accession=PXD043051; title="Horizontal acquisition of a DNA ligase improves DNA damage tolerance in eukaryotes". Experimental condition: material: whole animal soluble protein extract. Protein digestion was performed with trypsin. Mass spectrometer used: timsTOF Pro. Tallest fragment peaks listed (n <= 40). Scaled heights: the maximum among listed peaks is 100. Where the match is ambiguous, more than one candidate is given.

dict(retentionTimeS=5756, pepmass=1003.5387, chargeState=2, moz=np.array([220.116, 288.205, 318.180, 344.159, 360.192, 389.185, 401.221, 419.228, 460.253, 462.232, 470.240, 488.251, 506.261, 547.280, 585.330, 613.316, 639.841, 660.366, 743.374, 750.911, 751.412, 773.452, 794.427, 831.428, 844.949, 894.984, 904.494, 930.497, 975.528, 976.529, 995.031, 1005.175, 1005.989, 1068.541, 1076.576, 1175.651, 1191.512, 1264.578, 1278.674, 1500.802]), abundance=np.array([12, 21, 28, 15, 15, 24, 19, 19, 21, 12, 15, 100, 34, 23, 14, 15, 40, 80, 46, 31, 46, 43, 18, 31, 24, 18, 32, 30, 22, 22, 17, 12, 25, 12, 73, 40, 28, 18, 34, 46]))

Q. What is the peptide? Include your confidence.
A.
* AFVTSPDLVTAMILSGDLR (very high, 99%)

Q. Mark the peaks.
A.
y2 288.205
y4 460.253
y5 547.280
y6 660.366
y7 773.452
y8 904.494
y9 975.528
y10 1076.576
y11 1175.651
y14 1500.802
y14^2+ 750.911
y15^2+ 794.427
y16^2+ 844.949
b3 318.180
b4 419.228
b5 506.261
b8 831.428
b9 930.497
b4-18 401.221
b5-18 488.251
precursor-17^2+ 995.031
y14^2+ M+1 751.412
y9 M+1 976.529

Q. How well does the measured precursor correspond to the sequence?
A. The theoretical value, m/z 1003.5350, yields a relative error of +3.7 ppm.